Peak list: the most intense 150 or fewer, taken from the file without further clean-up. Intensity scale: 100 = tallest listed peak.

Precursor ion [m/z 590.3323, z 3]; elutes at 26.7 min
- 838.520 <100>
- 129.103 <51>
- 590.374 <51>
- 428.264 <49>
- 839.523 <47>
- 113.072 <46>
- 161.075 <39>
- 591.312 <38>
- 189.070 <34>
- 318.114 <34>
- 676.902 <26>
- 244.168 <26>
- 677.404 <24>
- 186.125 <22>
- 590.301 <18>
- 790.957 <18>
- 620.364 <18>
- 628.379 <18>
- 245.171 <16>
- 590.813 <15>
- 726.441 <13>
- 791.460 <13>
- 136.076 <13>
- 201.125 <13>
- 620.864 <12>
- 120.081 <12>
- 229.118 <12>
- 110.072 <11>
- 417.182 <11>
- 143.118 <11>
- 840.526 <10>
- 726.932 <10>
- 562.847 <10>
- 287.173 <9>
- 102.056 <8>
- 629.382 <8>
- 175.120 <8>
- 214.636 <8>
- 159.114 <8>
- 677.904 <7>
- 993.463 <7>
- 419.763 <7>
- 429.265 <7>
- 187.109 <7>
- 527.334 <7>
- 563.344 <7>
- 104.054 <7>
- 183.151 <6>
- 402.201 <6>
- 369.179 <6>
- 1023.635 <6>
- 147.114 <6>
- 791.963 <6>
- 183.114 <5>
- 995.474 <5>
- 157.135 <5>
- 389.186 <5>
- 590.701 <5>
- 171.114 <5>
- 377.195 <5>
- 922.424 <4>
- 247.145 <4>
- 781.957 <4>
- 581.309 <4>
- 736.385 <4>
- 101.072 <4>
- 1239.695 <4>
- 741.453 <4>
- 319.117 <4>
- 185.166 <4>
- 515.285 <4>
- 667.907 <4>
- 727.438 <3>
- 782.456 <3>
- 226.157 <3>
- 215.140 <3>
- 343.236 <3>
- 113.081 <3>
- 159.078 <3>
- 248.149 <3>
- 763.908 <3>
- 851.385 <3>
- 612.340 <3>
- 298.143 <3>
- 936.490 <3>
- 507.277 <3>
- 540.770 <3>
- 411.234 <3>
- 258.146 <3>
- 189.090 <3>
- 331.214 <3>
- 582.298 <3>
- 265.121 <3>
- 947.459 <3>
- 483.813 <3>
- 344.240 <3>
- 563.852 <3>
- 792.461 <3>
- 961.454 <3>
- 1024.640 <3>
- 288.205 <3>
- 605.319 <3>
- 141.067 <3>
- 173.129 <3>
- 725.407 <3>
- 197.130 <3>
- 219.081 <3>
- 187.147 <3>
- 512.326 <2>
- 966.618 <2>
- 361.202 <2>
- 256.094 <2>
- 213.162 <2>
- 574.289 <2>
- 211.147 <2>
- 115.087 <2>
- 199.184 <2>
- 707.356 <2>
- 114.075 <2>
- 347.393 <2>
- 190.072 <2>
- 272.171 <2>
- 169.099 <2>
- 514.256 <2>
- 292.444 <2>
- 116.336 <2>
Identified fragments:
imm(E)	102.056
imm(M)	104.054
internal-TG-H2O	141.067
internal-TG	159.078
a2	161.075
internal-TV-CO	173.129
y1	175.120
internal-TV-H2O	183.114
internal-PI-CO	183.151
internal-VI-CO	185.166
internal-GK	186.125
internal-IT-CO	187.147
b2	189.070
b2 M+1	190.072
internal-VP	197.130
internal-TV	201.125
internal-PI	211.147
internal-VI	213.162
y4^2+	214.636
internal-IT	215.140
internal-KP	226.157
internal-EV	229.118
internal-TGK	287.173
b3	318.114
b3 M+1	319.117
y3	331.214
a4	389.186
internal-DTGK	402.201
y4-NH3	411.234
b4	417.182
y8^2+	419.763
y4	428.264
y4 M+1	429.265
y9^2+	483.813
y10^2+	512.326
y5	527.334
y11^2+	562.847
y11^2+ M+1	563.344
y12^2+	620.364
y12^2+ M+1	620.864
y6	628.379
y6 M+1	629.382
y13-H2O^2+	667.907
y13^2+	676.902
y13^2+ M+1	677.404
y13^2+ M+2	677.904
y14^2+	726.441
y15-H2O^2+	781.957
y15-H2O^2+ M+1	782.456
y15^2+	790.957
y15^2+ M+1	791.460
y15^2+ M+2	791.963
y15^2+ M+3	792.461
y8	838.520
y8 M+1	839.523
y8 M+2	840.526
y9	966.618
y10	1023.635
y10 M+1	1024.640
y12	1239.695
First choice: GMEVIDTGKPITVPVGR
How sure: firm
Other possibilities: none in contention
Modifications: none
Elemental formula: C77H133N21O24S
Precursor mass error: +11.2 ppm
Intensity explained: 59%
Measured neutral mass: 1767.975 Da
Residues whose order the peaks leave open: G1-M2, P10-I11, V15-G16

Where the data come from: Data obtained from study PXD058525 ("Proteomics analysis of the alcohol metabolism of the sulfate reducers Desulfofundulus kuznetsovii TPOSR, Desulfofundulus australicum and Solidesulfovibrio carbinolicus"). Sample details: material: cells; genotype: wild type; treatment: electron donor: methanol; dose: 20 mM; medium: sulfate basal medium with cobalt and vitamin B12; time: mid-exponential phase. The peptides result from digestion with trypsin. These are HCD spectra acquired on Orbitrap Exploris 480.